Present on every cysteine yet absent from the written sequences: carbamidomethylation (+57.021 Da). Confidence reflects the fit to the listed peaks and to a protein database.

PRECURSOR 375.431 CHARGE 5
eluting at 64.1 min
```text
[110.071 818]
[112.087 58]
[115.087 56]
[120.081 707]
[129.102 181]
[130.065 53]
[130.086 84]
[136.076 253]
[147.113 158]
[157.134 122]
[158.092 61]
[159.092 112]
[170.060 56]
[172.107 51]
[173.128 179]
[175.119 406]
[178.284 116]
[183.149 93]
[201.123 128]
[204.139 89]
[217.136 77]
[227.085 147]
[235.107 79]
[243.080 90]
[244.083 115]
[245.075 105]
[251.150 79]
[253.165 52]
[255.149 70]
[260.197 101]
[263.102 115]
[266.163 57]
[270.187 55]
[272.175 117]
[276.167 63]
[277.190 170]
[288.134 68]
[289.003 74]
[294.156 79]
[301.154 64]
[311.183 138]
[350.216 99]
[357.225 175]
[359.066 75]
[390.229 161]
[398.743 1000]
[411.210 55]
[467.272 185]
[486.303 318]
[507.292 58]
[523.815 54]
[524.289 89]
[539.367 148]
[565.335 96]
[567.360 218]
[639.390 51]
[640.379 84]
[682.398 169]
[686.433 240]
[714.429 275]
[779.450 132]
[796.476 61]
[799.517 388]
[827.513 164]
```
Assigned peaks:
- y1+, 175.119
- y2+, 276.167
- y4+, 486.303
- y6++, 350.216
- y7+, 796.476
- y7++, 398.743
- y7+++, 266.163
- y8++, 467.272
- y9++, 523.815
- b2+, 201.123
- b5+, 567.360
- b7+, 827.513
- y1-NH3+, 158.092
- y6-NH3+, 682.398
- y7-NH3+, 779.450
- y7-NH3++, 390.229
- a2+, 173.128
- a5+, 539.367
- a7+, 799.517
- LH internal, 251.150
- PGR internal, 311.183
- SLR internal, 357.225
- imm. H, 110.071
- imm. R-NH3, 112.087
- imm. F, 120.081
Best candidate: LSLRPIFLHPGRPLTR - 98%
Monoisotopic mass: 1872.1210 Da | Explained intensity: 60% | Bonds covered: 9 of 15 | From protein: Protein RRP5 homolog (Pdcd11, Q6NS46) | Species: Mus musculus | Measured neutral mass: 1872.119 Da | Order taken from the database: L1-S2, L3-P5, I6-F7, G11-R12, P13-L14

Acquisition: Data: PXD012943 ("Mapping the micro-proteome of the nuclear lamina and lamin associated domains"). This one is from Mus musculus. Proteins were subjected to digestion with trypsin. Precursors were fragmented using HCD; instrument: LTQ Orbitrap.